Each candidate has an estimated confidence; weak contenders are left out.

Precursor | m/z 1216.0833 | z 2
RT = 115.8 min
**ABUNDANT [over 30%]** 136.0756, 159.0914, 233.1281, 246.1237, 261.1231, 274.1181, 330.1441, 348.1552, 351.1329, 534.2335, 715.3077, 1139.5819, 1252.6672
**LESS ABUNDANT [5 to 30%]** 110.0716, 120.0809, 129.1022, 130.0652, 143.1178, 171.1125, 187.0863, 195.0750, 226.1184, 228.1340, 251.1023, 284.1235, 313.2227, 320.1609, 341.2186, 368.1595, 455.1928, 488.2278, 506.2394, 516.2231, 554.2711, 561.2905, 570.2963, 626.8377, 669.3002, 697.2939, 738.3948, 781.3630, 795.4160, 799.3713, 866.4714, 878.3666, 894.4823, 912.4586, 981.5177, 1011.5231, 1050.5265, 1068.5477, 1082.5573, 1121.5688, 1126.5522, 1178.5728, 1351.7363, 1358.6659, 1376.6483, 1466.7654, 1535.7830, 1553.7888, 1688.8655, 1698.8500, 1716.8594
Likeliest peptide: AVGLPYHGVSSAIVDSYPYSWY - very strong, 99%
Mods: none | Monoisotopic mass: 2430.1532 Da | Mass error: -0.5 ppm | Matched intensity: 80% | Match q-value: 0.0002 | Source protein: Uncharacterized protein (GEV33_013908, A0A8J6H6N8) | Protein positions: 110-131 | Order not shown by the fragments: A1-V2, P5-H7, P18-Y19, W21-Y22
Interpreted peaks: 348.1552 is internal-SYP; 715.3077 is y5; 274.1181 is internal-SW; 233.1281 is internal-PY-CO; 261.1231 is internal-PY; 330.1441 is internal-SYP-H2O; 136.0756 is imm(Y); 1252.6672 is b13; 246.1237 is internal-SW-CO; 159.0914 is imm(W); 534.2335 is internal-PYSW; 1139.5819 is b12; 368.1595 is y2; 1716.8594 is b17; 228.1340 is b3; 894.4823 is b9; 1351.7363 is b14; 1466.7654 is b15; 1698.8500 is b17-H2O; 738.3948 is b7; 455.1928 is y3; 697.2939 is y5-H2O; 1535.7830 is b16-H2O; 313.2227 is a4; 143.1178 is a2; 1121.5688 is b12-H2O; 1553.7888 is b16; 1688.8655 is a17; 171.1125 is b2; 878.3666 is y6; 110.0716 is imm(H); 795.4160 is b8; 554.2711 is internal-PYHGV; 626.8377 is b13^2; 981.5177 is b10; 341.2186 is b4; 251.1023 is internal-SY; 570.2963 is b12^2; 1050.5265 is b11-H2O; 1068.5477 is b11; 561.2905 is b12-H2O^2

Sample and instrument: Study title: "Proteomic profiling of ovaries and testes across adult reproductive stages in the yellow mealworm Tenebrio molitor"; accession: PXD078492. The sample is from Tenebrio molitor. Conditions of this sample: material: ovary; time: 1 days post-eclosion. Protease for the digest: trypsin. These are HCD spectra acquired on Q Exactive HF.